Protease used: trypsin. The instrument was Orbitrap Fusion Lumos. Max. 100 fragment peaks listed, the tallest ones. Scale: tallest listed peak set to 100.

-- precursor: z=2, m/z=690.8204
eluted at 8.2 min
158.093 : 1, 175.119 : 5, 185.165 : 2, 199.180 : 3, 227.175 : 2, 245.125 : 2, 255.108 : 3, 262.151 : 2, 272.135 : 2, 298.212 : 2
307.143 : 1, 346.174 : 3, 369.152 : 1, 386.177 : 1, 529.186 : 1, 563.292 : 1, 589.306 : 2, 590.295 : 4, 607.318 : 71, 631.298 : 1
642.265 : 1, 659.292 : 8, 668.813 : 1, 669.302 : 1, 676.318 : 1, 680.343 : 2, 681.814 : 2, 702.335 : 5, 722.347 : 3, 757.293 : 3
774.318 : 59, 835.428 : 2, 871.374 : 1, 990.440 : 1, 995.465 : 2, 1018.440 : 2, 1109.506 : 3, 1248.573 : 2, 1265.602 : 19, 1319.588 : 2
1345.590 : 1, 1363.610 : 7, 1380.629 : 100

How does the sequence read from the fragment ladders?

For precursor m/z 690.8204 and charge 2+: neutral mass 1379.626 Da.

y ions, from the C-terminus, starting at water plus a proton (19.018):
y1 175.119: +156.101 = R
y2 262.151: +87.032 = S
y(n) 607.318: +345.167 = residues not identified by this step
y(n) 722.347: +115.029 = D
y(n) 835.428: +113.081 = L/I
y(n) 995.465: +160.037 = C(+57.02)
y(n) 1109.506: +114.041 = N
y(n) 1265.602: +156.096 = R
Gap between the last y ion and the whole peptide (MH+): 115.03 = D

Beginning at a proton (1.007), read the b ions from the N-terminus:
b2 272.135: +271.128 = tentatively D + R, order unknown
b3 386.177: +114.042 = N
b5 659.292: +273.115 = tentatively C(+57.02) + L/I, or S + W, order unknown
b6 774.318: +115.026 = D
b7 871.374: +97.056 = P
b8 1018.440: +147.066 = F
Last b ion to whole peptide (MH+, less water): 344.18 = residues not identified by this step

From b 1018.440, y 262.151 and the neutral mass: 101.05 = T

DRNC(cam)LDPFTSR is the matched peptide, and its calculated mass is 1379.625 Da. The masses do not tell L from I, so that choice is not read from the ladders.

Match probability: 99%
Fragment assignments: 175.12 is y1, 262.15 is y2, 607.32 is y5, 722.35 is y6, 835.43 is y7, 995.47 is y8, 1109.51 is y9, 1265.60 is y10, 272.14 is b2, 386.18 is b3, 659.29 is b5, 774.32 is b6, 871.37 is b7, 1018.44 is b8, 158.09 is y1-NH3, 245.13 is y2-NH3, 346.17 is y3-NH3, 589.31 is y5-H2O, 590.30 is y5-NH3, 1248.57 is y10-NH3, 255.11 is b2-NH3, 369.15 is b3-NH3, 529.19 is b4-NH3, 642.27 is b5-NH3, 757.29 is b6-NH3, 631.30 is a5, 990.44 is a8, 681.81 is precursor-H2O 2+, 1380.63 is precursor